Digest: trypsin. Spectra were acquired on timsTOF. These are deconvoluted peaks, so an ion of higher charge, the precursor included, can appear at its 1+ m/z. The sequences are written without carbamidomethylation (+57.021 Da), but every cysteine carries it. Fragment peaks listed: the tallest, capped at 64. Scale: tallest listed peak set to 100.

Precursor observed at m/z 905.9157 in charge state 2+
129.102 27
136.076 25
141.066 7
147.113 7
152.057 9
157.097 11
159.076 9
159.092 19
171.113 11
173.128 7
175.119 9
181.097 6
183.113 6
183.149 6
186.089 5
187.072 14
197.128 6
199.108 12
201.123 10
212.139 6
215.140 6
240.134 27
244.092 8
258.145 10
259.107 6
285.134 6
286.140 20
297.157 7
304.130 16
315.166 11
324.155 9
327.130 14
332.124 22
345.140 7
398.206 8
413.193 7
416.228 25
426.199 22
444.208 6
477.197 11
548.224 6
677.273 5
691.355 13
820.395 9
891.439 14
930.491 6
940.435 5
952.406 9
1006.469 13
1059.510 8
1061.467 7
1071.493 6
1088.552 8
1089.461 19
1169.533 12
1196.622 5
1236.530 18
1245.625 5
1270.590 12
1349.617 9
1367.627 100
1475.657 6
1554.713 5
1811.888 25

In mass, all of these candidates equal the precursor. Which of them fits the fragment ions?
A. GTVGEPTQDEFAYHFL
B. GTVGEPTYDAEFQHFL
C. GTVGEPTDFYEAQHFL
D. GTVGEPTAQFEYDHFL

GTVGEPTYDAEFQHFL, listed as B.

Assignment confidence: high
Fragment assignments:
int VG-CO: 129.102
Imm-Y: 136.076
b2-H2O: 141.066
int VG: 157.097
b2: 159.076
int PT-CO: 171.113
int TV-CO: 173.128
int PT-H2O: 181.097
int TV-H2O: 183.113
int GE: 187.072
int PT: 199.108
int TV: 201.123
b3-H2O: 240.134
b3: 258.145
int HF: 285.134
int VGE: 286.140
b4-H2O: 297.157
b4: 315.166
int FQH: 413.193
y3: 416.228
b5-H2O: 426.199
b5: 444.208
int PTYD: 477.197
int PTYDAE: 677.273
y5: 691.355
y6: 820.395
y7: 891.439
y8: 1006.469
y9: 1169.533
y10: 1270.590
y11-H2O: 1349.617
y11: 1367.627